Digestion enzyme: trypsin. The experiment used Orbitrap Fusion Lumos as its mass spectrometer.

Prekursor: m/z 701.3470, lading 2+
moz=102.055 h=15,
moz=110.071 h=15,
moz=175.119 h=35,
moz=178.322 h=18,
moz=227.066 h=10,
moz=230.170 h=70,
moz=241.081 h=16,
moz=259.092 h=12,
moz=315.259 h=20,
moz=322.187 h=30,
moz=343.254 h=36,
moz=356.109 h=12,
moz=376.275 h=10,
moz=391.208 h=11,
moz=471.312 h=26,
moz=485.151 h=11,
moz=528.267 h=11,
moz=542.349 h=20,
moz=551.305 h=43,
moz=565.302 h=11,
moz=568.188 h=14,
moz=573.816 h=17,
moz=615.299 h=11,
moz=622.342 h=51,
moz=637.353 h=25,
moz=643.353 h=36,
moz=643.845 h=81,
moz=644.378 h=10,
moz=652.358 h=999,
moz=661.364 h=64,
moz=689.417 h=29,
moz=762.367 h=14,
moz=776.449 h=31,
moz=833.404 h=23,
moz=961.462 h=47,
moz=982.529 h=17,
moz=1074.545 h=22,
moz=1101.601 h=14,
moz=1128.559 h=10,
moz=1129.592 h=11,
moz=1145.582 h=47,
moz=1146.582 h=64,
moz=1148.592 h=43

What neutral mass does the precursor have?
Multiplying (m/z − 1.00728) by 2 gives a neutral mass of 1400.679 Da.

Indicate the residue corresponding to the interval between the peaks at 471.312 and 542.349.
Gap of 71.037 observed, consistent with residue mass 71.037 for alanine (A).

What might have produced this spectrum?
(+229.16)-LQAFSHS(+79.97)FR (very high)

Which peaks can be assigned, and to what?
parent-H3PO4²⁺ at 652.358, intact tag at 230.170, y8-H3PO4 at 961.462, b1 at 343.254, y1 at 175.119, b5 at 776.449, y2 at 322.187, b4 at 689.417, b2 at 471.312, y7-H3PO4 at 833.404, b3 at 542.349, a1 at 315.259, b7-H3PO4 at 982.529, imm. H at 110.071, y6-H3PO4 at 762.367, y3-H3PO4 at 391.208, b8-H3PO4 at 1129.592, y4-H3PO4 at 528.267, y5-H3PO4 at 615.299, b8-H3PO4²⁺ at 565.302

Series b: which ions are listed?
b1, b2, b3, b4 and b5.

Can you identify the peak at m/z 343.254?
The ion b1 accounts for m/z 343.254: the first residue (L), charge 1+.

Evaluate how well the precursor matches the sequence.
We calculate m/z 701.3475, so the error is -0.7 ppm.

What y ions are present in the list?
y1 and y2.